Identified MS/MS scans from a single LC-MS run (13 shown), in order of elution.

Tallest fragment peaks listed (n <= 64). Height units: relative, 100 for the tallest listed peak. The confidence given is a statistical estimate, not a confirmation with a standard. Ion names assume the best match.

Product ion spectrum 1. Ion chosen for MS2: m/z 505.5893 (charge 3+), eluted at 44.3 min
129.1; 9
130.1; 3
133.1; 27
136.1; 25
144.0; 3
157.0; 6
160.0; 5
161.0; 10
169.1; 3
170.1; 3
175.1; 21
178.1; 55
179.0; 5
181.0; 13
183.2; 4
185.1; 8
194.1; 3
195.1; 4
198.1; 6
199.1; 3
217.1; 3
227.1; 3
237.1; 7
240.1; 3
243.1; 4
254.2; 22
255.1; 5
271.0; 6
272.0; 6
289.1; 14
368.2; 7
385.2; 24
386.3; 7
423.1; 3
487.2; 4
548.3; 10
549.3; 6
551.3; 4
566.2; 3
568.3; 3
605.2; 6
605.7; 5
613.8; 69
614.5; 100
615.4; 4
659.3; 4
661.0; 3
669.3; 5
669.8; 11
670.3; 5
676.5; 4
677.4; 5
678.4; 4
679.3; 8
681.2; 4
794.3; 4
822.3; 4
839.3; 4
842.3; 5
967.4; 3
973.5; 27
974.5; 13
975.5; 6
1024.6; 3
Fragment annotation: 175.1 [y(1)], 385.2 [y(3)], 548.3 [y(4)], 676.5 [y(5)], 973.5 [y(8)], 487.2 [y(8)++], 613.8 [y(10)++], 289.1 [b(2)], 839.3 [b(7)], 967.4 [b(8)], 614.5 [b(10)++], 157.0 [y(1)-H2O], 271.0 [b(2)-H2O], 822.3 [b(7)-NH3], 133.1 [a(1)], 136.1 [Imm-Y], 386.3 [y(3) 13C], 974.5 [y(8) 13C]
Proposed peptide: C[Carbamidomethyl]QPRPAEQYPLR, probability 99%
Modifications: carbamidomethylation on C1; Theoretical neutral mass: 1513.7460 Da; Matched intensity: 55%; Backbone bonds with an ion: 7 of 11

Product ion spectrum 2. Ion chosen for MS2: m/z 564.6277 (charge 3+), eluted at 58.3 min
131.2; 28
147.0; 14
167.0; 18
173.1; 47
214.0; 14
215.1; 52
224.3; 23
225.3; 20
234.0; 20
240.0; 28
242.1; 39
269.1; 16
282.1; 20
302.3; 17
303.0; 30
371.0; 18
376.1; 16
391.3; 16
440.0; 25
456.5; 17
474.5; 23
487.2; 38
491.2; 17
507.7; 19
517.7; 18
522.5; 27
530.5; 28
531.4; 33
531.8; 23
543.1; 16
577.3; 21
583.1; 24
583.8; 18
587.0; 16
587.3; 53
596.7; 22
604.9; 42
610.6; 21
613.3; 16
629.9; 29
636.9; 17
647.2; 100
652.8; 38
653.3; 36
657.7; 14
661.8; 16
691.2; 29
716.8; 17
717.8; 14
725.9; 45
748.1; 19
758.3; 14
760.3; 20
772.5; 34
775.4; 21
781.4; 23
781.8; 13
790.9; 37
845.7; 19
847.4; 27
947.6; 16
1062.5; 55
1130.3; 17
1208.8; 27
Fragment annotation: 647.2 [y(5)], 775.4 [y(6)], 947.6 [y(8)], 474.5 [y(8)++], 531.4 [y(9)++], 1208.8 [y(10)], 604.9 [y(10)++], 661.8 [y(11)++], 725.9 [y(12)++], 242.1 [b(2)], 371.0 [b(3)], 758.3 [y(6)-NH3], 613.3 [b(5)-H2O], 214.0 [a(2)]
Proposed peptide: LQEIFNTAKEQQSR, probability 99%
Modifications: none; Theoretical neutral mass: 1690.8638 Da; Matched intensity: 26%; Backbone bonds with an ion: 7 of 13

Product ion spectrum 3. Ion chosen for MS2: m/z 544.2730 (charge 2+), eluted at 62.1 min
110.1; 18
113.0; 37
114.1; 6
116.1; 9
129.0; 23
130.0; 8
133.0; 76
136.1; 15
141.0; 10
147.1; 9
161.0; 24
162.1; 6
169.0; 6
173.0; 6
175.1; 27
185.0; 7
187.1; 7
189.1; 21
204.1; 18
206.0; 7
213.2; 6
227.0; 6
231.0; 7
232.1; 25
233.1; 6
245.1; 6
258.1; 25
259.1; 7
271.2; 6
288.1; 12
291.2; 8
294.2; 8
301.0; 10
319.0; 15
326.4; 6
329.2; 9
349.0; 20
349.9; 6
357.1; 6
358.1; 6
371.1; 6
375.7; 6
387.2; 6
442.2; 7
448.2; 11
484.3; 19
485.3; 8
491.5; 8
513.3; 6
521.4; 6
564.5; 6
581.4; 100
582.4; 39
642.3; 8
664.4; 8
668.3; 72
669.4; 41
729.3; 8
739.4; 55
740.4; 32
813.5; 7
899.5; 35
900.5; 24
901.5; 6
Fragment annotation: 175.1 [y(1)], 288.1 [y(2)], 387.2 [y(3)], 484.3 [y(4)], 581.4 [y(5)], 291.2 [y(5)++], 668.3 [y(6)], 739.4 [y(7)], 899.5 [y(8)], 189.1 [b(2)], 349.0 [b(3)], 271.2 [y(2)-NH3], 161.0 [a(2)], 485.3 [y(4) 13C], 582.4 [y(5) 13C], 669.4 [y(6) 13C], 740.4 [y(7) 13C], 900.5 [y(8) 13C]
Proposed peptide: GMC[Carbamidomethyl]ASPPVIR, probability 99%
Modifications: carbamidomethylation on C3; Theoretical neutral mass: 1086.5314 Da; Matched intensity: 52%; Backbone bonds with an ion: 8 of 9

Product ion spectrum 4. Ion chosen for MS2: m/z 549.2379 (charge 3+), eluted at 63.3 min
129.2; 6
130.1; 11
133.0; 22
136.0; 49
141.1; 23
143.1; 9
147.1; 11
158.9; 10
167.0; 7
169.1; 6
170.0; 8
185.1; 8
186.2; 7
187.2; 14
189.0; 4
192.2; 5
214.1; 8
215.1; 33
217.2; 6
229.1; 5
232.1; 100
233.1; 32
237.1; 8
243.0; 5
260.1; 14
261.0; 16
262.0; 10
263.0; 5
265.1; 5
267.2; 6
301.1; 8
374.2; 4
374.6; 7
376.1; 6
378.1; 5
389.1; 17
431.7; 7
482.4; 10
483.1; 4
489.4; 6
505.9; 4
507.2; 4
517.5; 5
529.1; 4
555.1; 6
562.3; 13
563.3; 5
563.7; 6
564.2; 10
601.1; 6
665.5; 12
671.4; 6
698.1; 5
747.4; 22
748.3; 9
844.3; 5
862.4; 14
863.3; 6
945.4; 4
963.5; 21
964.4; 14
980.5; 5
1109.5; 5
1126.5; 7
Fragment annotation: 147.1 [y(1)], 376.1 [y(3)], 562.3 [y(4)], 747.4 [y(6)], 374.2 [y(6)++], 862.4 [y(7)], 431.7 [y(7)++], 963.5 [y(8)], 482.4 [y(8)++], 1126.5 [y(9)], 564.2 [y(9)++], 260.1 [b(2)], 389.1 [b(3)], 129.2 [y(1)-H2O], 130.1 [y(1)-NH3], 945.4 [y(8)-H2O], 1109.5 [y(9)-NH3], 133.0 [a(1)], 232.1 [a(2)], 136.0 [Imm-Y], 158.9 [Imm-W], 563.3 [y(4) 13C], 748.3 [y(6) 13C], 863.3 [y(7) 13C], 964.4 [y(8) 13C]
Proposed peptide: C[Carbamidomethyl]VEMYTDGKWNDK, probability 99%
Modifications: carbamidomethylation on C1; Theoretical neutral mass: 1644.6912 Da; Matched intensity: 55%; Backbone bonds with an ion: 9 of 12

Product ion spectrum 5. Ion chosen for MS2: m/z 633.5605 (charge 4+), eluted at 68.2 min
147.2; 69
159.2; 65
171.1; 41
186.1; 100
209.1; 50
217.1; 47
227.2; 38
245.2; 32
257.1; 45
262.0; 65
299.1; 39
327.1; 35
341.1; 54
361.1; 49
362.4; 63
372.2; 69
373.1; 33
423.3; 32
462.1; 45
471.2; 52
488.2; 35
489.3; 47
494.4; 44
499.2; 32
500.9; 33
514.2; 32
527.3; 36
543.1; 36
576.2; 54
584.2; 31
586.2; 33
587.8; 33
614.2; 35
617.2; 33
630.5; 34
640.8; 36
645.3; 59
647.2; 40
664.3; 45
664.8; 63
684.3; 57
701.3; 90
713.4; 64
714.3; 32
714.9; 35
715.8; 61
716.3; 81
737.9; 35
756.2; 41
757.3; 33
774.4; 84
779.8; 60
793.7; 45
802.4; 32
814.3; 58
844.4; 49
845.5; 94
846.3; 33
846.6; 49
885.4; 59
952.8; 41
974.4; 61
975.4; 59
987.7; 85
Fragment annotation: 147.2 [y(1)], 262.0 [y(2)], 361.1 [y(3)], 645.3 [y(5)], 774.4 [y(6)], 845.5 [y(7)], 974.4 [y(8)], 952.8 [y(16)++], 186.1 [b(2)], 372.2 [b(3)], 987.7 [b(8)], 664.3 [b(11)++], 714.9 [b(12)++], 159.2 [Imm-W]
Proposed peptide: GKWKKPFDPENTEEAEFHVDK, probability 99%
Modifications: none; Theoretical neutral mass: 2530.2129 Da; Matched intensity: 29%; Backbone bonds with an ion: 13 of 20

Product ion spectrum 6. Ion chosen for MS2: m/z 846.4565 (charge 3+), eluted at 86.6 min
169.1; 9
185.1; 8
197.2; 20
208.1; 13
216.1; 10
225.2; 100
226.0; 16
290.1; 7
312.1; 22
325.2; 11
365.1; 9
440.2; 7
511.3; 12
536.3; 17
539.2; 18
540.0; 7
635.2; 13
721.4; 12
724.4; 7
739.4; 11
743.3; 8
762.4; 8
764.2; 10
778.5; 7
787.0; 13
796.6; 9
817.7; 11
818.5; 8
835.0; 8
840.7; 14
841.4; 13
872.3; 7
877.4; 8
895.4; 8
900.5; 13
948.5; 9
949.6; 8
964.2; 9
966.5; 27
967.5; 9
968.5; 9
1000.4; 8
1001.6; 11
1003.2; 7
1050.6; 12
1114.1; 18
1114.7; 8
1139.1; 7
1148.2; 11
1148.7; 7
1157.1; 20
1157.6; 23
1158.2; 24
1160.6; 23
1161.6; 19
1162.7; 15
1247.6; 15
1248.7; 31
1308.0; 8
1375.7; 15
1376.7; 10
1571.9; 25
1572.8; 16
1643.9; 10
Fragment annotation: 536.3 [y(6)], 1160.6 [y(12)], 1247.6 [y(13)], 1375.7 [y(14)], 1571.9 [y(16)], 900.5 [y(19)++], 1000.4 [y(21)++], 1114.1 [y(24)++], 1157.6 [y(25)++], 817.7 [y(26)+++], 225.2 [b(2)], 312.1 [b(3)], 440.2 [b(5)], 539.2 [b(6)], 739.4 [b(8)], 895.4 [b(10)], 966.5 [b(11)], 1001.6 [b(21)++], 216.1 [y(2)-H2O], 1148.2 [y(25)-H2O++], 365.1 [b(4)-H2O], 721.4 [b(8)-H2O], 948.5 [b(11)-H2O], 1643.9 [b(18)-NH3], 197.2 [a(2)], 511.3 [a(6)], 635.2 [y(7) or b(20)+++], 840.7 [precursor-H2O+++], 540.0 [b(6) 13C], 967.5 [b(11) 13C], 1161.6 [y(12) 13C], 1376.7 [y(14) 13C], 1572.8 [y(16) 13C]
Proposed peptide: SHSAGVTVGVAPVKSPVSIEVTGSGSK, probability 99%
Modifications: none; Theoretical neutral mass: 2536.3497 Da; Matched intensity: 62%; Backbone bonds with an ion: 12 of 26

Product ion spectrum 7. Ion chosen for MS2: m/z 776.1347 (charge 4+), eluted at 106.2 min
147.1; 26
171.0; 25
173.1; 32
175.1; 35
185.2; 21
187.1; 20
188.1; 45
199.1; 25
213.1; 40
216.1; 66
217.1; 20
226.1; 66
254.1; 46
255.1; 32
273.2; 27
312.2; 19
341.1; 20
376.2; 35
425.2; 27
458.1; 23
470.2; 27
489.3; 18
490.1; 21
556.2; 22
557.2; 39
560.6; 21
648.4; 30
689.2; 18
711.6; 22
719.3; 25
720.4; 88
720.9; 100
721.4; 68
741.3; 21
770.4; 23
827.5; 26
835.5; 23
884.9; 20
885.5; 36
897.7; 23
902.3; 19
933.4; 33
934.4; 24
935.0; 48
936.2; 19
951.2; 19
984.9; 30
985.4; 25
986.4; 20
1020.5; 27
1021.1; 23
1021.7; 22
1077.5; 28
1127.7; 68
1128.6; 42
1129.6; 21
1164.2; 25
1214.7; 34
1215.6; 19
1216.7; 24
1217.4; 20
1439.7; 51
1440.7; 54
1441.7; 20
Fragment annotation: 175.1 [y(1)], 312.2 [y(2)], 425.2 [y(3)], 213.1 [y(3)++], 902.3 [y(7)], 1127.7 [y(9)], 1214.7 [y(10)], 1439.7 [y(12)], 720.4 [y(12)++], 827.5 [y(14)++], 884.9 [y(15)++], 935.0 [y(16)++], 984.9 [y(17)++], 1020.5 [y(18)++], 1077.5 [y(19)++], 216.1 [b(2)], 273.2 [b(3)], 199.1 [b(2)-NH3], 556.2 [b(6)-H2O], 188.1 [a(2)], 1217.4 [b(12)-NH3 or b(23)-NH3++], 1128.6 [y(9) 13C], 1215.6 [y(10) 13C], 1440.7 [y(12) 13C]
Proposed peptide: NTGTEAPDYLATVDVDPKSPQYSQVIHR, probability 99%
Modifications: none; Theoretical neutral mass: 3100.5102 Da; Matched intensity: 43%; Backbone bonds with an ion: 15 of 27

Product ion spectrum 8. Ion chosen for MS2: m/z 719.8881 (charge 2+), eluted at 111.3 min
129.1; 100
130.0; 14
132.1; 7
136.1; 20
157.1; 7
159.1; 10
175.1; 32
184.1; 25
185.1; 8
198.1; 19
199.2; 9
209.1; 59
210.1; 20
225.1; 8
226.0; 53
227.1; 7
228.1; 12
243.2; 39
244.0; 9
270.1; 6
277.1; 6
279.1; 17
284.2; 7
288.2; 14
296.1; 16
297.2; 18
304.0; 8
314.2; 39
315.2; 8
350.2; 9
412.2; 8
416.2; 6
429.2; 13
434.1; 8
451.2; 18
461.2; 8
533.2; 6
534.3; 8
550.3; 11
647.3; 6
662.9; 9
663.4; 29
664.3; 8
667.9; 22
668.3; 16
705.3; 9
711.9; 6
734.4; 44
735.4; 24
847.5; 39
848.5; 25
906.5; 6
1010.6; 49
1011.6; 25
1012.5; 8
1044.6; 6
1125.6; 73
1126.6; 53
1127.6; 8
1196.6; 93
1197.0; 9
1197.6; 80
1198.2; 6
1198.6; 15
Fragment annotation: 175.1 [y(1)], 451.2 [y(3)], 550.3 [y(4)], 663.4 [y(5)], 734.4 [y(6)], 847.5 [y(7)], 1010.6 [y(8)], 1125.6 [y(9)], 1196.6 [y(10)], 662.9 [y(11)++], 243.2 [b(2)], 314.2 [b(3)], 429.2 [b(4)], 705.3 [b(6)], 157.1 [y(1)-H2O], 533.2 [y(4)-NH3], 225.1 [b(2)-H2O], 226.0 [b(2)-NH3], 296.1 [b(3)-H2O], 297.2 [b(3)-NH3], 412.2 [b(4)-NH3], 136.1 [Imm-Y], 664.3 [y(5) 13C], 735.4 [y(6) 13C], 848.5 [y(7) 13C], 1011.6 [y(8) 13C], 1126.6 [y(9) 13C]
Proposed peptide: NKADYLALVFER, probability 99%
Modifications: none; Theoretical neutral mass: 1437.7616 Da; Matched intensity: 56%; Backbone bonds with an ion: 10 of 11

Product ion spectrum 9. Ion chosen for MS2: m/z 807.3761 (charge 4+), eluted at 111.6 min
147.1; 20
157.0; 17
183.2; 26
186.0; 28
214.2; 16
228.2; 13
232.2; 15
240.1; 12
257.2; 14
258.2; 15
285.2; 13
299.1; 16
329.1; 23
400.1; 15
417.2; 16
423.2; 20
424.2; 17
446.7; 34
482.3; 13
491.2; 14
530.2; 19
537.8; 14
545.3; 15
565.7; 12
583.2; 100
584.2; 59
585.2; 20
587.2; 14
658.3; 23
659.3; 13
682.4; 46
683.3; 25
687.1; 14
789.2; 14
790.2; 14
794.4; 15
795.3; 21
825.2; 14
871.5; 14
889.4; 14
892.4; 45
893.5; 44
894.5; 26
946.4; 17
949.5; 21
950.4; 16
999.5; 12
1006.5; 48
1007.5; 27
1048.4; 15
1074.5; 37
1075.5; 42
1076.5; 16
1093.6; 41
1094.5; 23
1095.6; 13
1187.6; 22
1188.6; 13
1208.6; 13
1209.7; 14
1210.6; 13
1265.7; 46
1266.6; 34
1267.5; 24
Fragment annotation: 147.1 [y(1)], 423.2 [y(3)], 583.2 [y(4)], 682.4 [y(5)], 795.3 [y(6)], 892.4 [y(7)], 446.7 [y(7)++], 949.5 [y(8)], 1006.5 [y(9)], 1093.6 [y(10)], 1208.6 [y(11)], 1265.7 [y(12)], 228.2 [b(2)], 545.3 [b(5)], 889.4 [b(8)], 946.4 [b(9)], 1074.5 [b(10)], 537.8 [b(10)++], 1187.6 [b(11)], 687.1 [b(14)++], 258.2 [y(2)-H2O], 1075.5 [y(10)-H2O], 871.5 [b(8)-H2O], 658.3 [b(13)++ or b(6)], 683.3 [y(5) 13C], 950.4 [y(8) 13C], 1007.5 [y(9) 13C], 1094.5 [y(10) 13C], 1188.6 [b(11) 13C], 1266.6 [y(12) 13C]
Proposed peptide: VKSTELC[Carbamidomethyl]AGQLAGGVDSC[Carbamidomethyl]QGDSGGPLVC[Carbamidomethyl]FEK, probability 99%
Modifications: carbamidomethylation on C7, carbamidomethylation on C18 and carbamidomethylation on C28; Theoretical neutral mass: 3225.4740 Da; Matched intensity: 57%; Backbone bonds with an ion: 18 of 30

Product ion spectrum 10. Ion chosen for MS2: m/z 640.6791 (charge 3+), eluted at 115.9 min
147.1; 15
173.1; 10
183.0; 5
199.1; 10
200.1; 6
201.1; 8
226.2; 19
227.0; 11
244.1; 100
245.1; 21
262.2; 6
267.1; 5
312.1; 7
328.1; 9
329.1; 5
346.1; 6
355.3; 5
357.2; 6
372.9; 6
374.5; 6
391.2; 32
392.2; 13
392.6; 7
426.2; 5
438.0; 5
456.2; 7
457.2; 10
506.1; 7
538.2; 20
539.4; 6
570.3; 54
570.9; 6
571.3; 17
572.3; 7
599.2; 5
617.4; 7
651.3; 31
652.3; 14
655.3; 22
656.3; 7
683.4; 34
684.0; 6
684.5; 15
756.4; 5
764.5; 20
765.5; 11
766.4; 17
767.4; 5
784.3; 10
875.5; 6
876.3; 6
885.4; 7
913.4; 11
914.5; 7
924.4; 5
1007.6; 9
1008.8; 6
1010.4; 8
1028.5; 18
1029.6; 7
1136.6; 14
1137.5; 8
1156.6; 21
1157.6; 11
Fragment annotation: 147.1 [y(1)], 244.1 [y(2)], 391.2 [y(3)], 538.2 [y(4)], 651.3 [y(5)], 764.5 [y(6)], 1007.6 [y(8)], 1136.6 [y(9)], 456.2 [b(4)], 570.3 [b(5)], 683.4 [b(6)], 784.3 [b(7)], 913.4 [b(8)], 457.2 [b(8)++], 1028.5 [b(9)], 1156.6 [b(10)], 226.2 [y(2)-H2O], 875.5 [y(7)-NH3], 766.4 [b(7)-H2O], 357.2 [a(3)], 655.3 [a(6)], 652.3 [y(5) 13C], 914.5 [b(8) 13C], 1008.8 [y(8) 13C], 1029.6 [b(9) 13C], 1137.5 [y(9) 13C], 1157.6 [b(10) 13C]
Proposed peptide: VREANLTEDQILFFPK, probability 99%
Modifications: none; Theoretical neutral mass: 1919.0153 Da; Matched intensity: 65%; Backbone bonds with an ion: 12 of 15

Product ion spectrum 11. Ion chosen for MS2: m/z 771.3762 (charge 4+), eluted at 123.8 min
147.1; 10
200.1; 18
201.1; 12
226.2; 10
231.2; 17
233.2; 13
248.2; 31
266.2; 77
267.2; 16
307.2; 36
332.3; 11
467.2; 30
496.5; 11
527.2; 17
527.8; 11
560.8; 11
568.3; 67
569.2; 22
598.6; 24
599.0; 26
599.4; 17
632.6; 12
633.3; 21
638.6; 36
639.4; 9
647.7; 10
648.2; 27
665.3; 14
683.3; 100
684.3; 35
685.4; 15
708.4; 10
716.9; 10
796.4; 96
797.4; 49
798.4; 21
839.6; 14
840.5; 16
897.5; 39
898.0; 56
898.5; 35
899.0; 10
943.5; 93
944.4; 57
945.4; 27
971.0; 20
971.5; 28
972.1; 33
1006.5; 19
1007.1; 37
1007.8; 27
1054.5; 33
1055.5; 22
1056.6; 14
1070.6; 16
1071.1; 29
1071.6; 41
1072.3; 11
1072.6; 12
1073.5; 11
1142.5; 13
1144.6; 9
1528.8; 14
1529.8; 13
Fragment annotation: 147.1 [y(1)], 307.2 [y(2)], 467.2 [y(3)], 568.3 [y(4)], 683.3 [y(5)], 796.4 [y(6)], 943.5 [y(7)], 1071.6 [y(8)], 1142.5 [y(9)], 266.2 [b(2)], 332.3 [b(6)++], 496.5 [b(9)++], 716.9 [b(13)++], 897.5 [b(16)++], 971.5 [b(17)++], 1006.5 [b(18)++], 1070.6 [b(19)++], 665.3 [y(5)-H2O], 1054.5 [y(8)-NH3], 248.2 [b(2)-H2O], 569.2 [y(4) 13C], 684.3 [y(5) 13C], 797.4 [y(6) 13C], 944.4 [y(7) 13C], 1055.5 [y(8)-NH3 13C]
Proposed peptide: HKPKATAEQLKTVMDDFAQFLDTC[Carbamidomethyl]C[Carbamidomethyl]K, probability 99%
Modifications: carbamidomethylation on C24 and carbamidomethylation on C25; Theoretical neutral mass: 3081.4722 Da; Matched intensity: 56%; Backbone bonds with an ion: 14 of 25

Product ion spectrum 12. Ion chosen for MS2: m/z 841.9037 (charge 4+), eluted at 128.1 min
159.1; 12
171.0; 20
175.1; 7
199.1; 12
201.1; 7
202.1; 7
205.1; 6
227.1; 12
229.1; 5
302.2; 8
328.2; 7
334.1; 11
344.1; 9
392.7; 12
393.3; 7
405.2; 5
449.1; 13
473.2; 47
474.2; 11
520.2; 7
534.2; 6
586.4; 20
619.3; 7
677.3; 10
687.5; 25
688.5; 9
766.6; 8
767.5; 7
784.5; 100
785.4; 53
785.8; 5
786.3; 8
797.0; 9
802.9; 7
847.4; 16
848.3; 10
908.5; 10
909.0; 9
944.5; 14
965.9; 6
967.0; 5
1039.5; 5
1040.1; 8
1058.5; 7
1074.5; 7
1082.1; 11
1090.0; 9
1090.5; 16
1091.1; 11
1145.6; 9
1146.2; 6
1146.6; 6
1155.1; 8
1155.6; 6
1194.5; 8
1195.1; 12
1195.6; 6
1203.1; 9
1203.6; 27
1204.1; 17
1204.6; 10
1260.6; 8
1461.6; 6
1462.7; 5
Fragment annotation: 175.1 [y(1)], 473.2 [y(4)], 586.4 [y(5)], 687.5 [y(6)], 344.1 [y(6)++], 784.5 [y(7)], 392.7 [y(7)++], 944.5 [y(8)], 1058.5 [y(9)], 908.5 [y(15)++], 965.9 [y(16)++], 1090.5 [y(18)++], 1203.1 [y(20)++], 171.0 [b(2)], 619.3 [b(6)], 847.4 [b(8)], 766.6 [b(14)-H2O++ or y(7)-H2O], 159.1 [Imm-W], 474.2 [y(4) 13C], 688.5 [y(6) 13C], 785.4 [y(7) 13C], 848.3 [b(8) 13C]
Proposed peptide: VAFGEDIDLPETFDAREQWSNC[Carbamidomethyl]PTIGQIR, probability 99%
Modifications: carbamidomethylation on C22; Theoretical neutral mass: 3363.5830 Da; Matched intensity: 54%; Backbone bonds with an ion: 14 of 28

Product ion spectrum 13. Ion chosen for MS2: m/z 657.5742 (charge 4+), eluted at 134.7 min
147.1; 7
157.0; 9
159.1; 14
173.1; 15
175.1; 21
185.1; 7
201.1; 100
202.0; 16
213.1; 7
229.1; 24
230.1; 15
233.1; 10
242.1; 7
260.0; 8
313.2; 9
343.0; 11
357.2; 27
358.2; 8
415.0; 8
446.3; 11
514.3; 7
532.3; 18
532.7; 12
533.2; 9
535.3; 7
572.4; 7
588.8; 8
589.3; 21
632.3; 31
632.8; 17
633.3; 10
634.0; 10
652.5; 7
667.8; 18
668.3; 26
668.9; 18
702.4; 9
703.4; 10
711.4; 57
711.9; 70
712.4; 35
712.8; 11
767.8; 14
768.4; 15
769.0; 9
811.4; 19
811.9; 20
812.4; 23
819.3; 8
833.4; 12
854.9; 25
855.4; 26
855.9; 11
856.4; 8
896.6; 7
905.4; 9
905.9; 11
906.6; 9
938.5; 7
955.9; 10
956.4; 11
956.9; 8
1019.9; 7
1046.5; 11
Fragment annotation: 175.1 [y(1)], 535.3 [y(4)], 532.3 [y(9)++], 588.8 [y(10)++], 632.3 [y(11)++], 668.3 [y(12)++], 711.4 [y(13)++], 768.4 [y(14)++], 855.4 [y(16)++], 905.9 [y(17)++], 956.4 [y(18)++], 1019.9 [y(19)++], 229.1 [b(2)], 357.2 [b(3)], 589.3 [b(5)], 157.0 [y(1)-H2O], 1046.5 [y(9)-NH3], 896.6 [y(17)-H2O++], 572.4 [b(5)-NH3], 201.1 [a(2)], 811.4 [y(15)++ or b(16)++], 358.2 [b(3) 13C]
Proposed peptide: DIQMTQTTSSLSASLGDRVTISC[Carbamidomethyl]R, probability 99%
Modifications: carbamidomethylation on C23; Theoretical neutral mass: 2626.2691 Da; Matched intensity: 46%; Backbone bonds with an ion: 14 of 23

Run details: Sampled organism(s): Mus musculus. The protease used was trypsin. Fragment masses are of low resolution, good to about 0.5 m/z.